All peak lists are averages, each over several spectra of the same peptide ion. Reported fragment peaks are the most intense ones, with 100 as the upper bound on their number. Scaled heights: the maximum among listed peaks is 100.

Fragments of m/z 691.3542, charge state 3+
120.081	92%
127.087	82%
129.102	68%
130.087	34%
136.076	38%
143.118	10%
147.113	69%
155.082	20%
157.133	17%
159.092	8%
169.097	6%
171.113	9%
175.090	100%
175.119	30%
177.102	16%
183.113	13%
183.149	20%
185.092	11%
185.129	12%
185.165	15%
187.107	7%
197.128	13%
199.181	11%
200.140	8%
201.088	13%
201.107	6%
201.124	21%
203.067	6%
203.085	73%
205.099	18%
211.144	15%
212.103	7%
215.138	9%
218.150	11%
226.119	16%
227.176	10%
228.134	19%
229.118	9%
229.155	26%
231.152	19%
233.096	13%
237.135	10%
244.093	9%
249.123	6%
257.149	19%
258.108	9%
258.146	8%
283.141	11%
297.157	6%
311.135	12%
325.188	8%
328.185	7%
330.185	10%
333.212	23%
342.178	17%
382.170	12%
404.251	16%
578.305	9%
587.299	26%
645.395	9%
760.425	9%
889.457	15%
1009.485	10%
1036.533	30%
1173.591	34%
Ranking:
* AMIE[+14.0157]AGAAAVHFEDQLASVK, 99%
Modifications: methylation on E4
Elemental formula: C91H146N24O29S
Calculated mass: 2071.0408 Da
Matched intensity: 54%
Cleavages seen: 9 of 19
Source protein: Isocitrate lyase (aceA, P0A9G6)
Protein positions: 174-193
Organism: Escherichia coli
Residues the ladder does not order: A1-M2, I3-V10, Q15-L16, S18-V19
Fragment assignments:
mz,ion
147.113,y1
333.212,y3
404.251,y4
645.395,y6
760.425,y7
889.457,y8
1173.591,y10
203.085,b2
1036.533,b11
129.102,y1-H2O
130.087,y1-NH3
229.155,y2-NH3
175.090,a2
143.118,internal AV-CO
157.133,internal LA-CO
169.097,internal SV-H2O
171.113,internal AV
185.129,internal LA
187.107,internal SV
237.135,internal VH
244.093,internal DQ
257.149,internal IE[+14.0157]
258.146,internal ASV
328.185,internal IE[+14.0157]A
120.081,immonium F

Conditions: The sample was taken from Escherichia coli. Fragmentation by HCD.